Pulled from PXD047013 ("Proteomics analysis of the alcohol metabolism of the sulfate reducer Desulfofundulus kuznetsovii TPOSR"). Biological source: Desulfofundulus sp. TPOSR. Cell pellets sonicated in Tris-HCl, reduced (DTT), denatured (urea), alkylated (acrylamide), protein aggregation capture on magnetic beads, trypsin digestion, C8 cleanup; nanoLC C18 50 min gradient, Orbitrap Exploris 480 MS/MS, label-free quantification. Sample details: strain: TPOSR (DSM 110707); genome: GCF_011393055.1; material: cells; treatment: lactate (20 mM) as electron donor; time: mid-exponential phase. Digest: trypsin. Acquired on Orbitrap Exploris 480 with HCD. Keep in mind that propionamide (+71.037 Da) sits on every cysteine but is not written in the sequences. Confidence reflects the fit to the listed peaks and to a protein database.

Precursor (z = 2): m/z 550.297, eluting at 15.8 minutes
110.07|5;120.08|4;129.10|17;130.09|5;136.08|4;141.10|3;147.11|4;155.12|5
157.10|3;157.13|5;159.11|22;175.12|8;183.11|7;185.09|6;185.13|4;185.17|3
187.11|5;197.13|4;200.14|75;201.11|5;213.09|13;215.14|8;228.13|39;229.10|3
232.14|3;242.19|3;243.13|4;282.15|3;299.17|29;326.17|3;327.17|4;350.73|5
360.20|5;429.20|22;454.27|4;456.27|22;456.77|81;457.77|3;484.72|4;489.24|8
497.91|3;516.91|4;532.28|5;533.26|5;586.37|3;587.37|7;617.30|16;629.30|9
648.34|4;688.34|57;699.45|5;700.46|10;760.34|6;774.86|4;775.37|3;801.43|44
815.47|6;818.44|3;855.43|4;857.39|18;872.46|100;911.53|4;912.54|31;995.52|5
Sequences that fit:
1. NIALAQEQGR, confident
PTMs: none; Monoisotopic mass: 1098.5782 Da; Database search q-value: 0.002; Observed mass: 1098.579 Da; Termini: one end was not made by the enzyme; Order not shown by the fragments: N1-I2
Marked peaks:
  175.12 y(1)
  232.14 y(2)
  360.20 y(3)
  489.24 y(4)
  617.30 y(5)
  688.34 y(6)
  801.43 y(7)
  872.46 y(8)
  228.13 b(2)
  299.17 b(3)
  855.43 y(8)-NH3
  282.15 b(3)-NH3
  200.14 a(2)
  157.13 internal IA-CO
  185.13 internal IA